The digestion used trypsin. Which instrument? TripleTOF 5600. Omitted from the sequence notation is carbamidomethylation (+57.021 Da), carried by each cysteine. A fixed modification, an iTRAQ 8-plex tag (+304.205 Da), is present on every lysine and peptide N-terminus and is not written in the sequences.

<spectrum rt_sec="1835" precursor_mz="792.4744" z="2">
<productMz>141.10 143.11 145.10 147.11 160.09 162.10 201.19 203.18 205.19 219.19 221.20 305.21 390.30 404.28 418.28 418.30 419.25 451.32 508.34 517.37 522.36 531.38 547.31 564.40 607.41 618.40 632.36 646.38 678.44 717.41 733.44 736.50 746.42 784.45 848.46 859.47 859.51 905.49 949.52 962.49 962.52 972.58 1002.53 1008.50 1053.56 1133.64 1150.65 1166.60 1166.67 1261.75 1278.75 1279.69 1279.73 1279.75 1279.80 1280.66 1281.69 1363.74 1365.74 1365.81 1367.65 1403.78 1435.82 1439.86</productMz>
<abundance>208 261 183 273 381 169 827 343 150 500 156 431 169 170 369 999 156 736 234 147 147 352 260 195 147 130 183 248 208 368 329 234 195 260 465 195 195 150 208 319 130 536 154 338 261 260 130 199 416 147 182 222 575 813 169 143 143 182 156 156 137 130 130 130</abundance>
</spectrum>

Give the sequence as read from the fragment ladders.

Precursor m/z 792.4744 at 2+ works out to 1582.934 Da neutral mass.

Beginning at water plus a proton (19.018), read the y ions from the C-terminus:
y1 451.32: +432.30 = K(+304.21)
y2 564.40: +113.08 = L/I
y4 736.50: +172.10 = a gap, perhaps A + T
y(n) 1166.67: +430.17 = a gap that this step does not resolve
Gap from the last y ion to MH+: 417.27 = L/I with the terminal +304.21

The b ions, taken from the N-terminus, build up from a proton (1.007):
b1 418.30: +417.29 = L/I with the terminal +304.21
b2 531.38: +113.08 = L/I
b4 733.44: +202.06 = a gap, perhaps A + M, or D + S
b5 848.46: +115.02 = D
b6 949.52: +101.06 = T
b8 1133.64: +184.12 = a gap, perhaps A + L/I
What is left from the last b ion to MH+ less water: 432.29 = K(+304.21)

b 949.52 plus y 564.40 differs from the neutral mass plus two protons by 71.03 = A

From these steps alone: LL(202.06 Da)DTALK. Each L may be isoleucine.

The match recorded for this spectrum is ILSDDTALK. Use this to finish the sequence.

SD accounts for the 202.06 gap (calc. 202.059).
Calculated mass 1582.939 Da; observed 1582.934 Da.

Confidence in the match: 99%
Assigned peaks:
* 418.30 = b1
* 451.32 = y1
* 848.46 = b5
* 305.21 = cleaved tag
* 1166.67 = y8
* 531.38 = b2
* 733.44 = b4
* 1053.56 = y7
* 1133.64 = b8
* 736.50 = y4
* 949.52 = b6
* 564.40 = y2
* 390.30 = a1
* 1002.53 = b7-H2O